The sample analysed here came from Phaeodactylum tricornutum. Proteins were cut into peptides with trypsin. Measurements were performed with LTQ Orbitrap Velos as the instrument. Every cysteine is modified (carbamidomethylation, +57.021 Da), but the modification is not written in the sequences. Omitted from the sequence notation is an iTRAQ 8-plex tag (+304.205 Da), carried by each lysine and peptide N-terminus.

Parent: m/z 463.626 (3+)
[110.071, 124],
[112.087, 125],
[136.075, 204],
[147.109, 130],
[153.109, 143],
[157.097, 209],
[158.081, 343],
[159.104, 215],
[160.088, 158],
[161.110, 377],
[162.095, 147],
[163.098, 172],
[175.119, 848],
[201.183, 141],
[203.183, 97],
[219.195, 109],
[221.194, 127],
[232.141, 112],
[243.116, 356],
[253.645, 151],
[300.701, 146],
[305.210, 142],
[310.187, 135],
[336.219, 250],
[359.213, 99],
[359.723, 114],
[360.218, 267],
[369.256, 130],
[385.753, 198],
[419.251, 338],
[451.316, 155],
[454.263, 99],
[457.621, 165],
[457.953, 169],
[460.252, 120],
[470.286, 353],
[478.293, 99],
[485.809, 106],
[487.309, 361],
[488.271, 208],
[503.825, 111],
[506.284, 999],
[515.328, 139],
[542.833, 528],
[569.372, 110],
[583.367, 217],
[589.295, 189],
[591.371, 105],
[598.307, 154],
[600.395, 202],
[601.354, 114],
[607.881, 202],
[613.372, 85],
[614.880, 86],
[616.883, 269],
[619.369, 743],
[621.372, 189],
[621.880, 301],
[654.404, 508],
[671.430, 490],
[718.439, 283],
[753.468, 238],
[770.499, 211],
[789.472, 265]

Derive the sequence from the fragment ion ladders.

Taking the precursor at m/z 463.626 with its charge of 3+, we get a neutral mass of 1387.856 Da.

y series read C-terminus first; origin at water plus a proton (19.018):
y1 175.119: +156.101 = R
y ion 487.309: +312.190 = a mass that would fit R + R
y ion 600.395: +113.086 = L/I
y ion 671.430: +71.035 = A
y ion 770.499: +99.069 = V
Spacing between the final y ion and MH+: 618.36 = a gap, left open

b ions read from the N-terminal end; the starting point is a proton (1.007):
b1 419.251: +418.244 = N with the terminal +304.21
b2 506.284: +87.033 = S
b3 619.369: +113.085 = L/I
b4 718.439: +99.070 = V
b5 789.472: +71.033 = A

Result: NSLVAL{312.190}R, incomplete where a mass is shown. Read L as L or I.

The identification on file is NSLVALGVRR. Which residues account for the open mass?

- GVR: calculated 312.191, observed 312.190
Calculated mass 1387.857 Da; observed 1387.856 Da.

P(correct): 0.99
Fragment annotation:
112.087 immonium R-NH3
157.097 int GV
175.119 y1
300.701 y5^2
305.210 tag ion
336.219 y6^2
385.753 y7^2
419.251 b1
457.621 prec-H2O^3
457.953 prec-NH3^3
470.286 y4-NH3
478.293 a2
485.809 y9^2
487.309 y4
488.271 b2-H2O
506.284 b2
583.367 y5-NH3
591.371 a3
600.395 y5
601.354 b3-H2O
607.881 b9^2
619.369 b3
654.404 y6-NH3
671.430 y6
718.439 b4
753.468 y7-NH3
770.499 y7
789.472 b5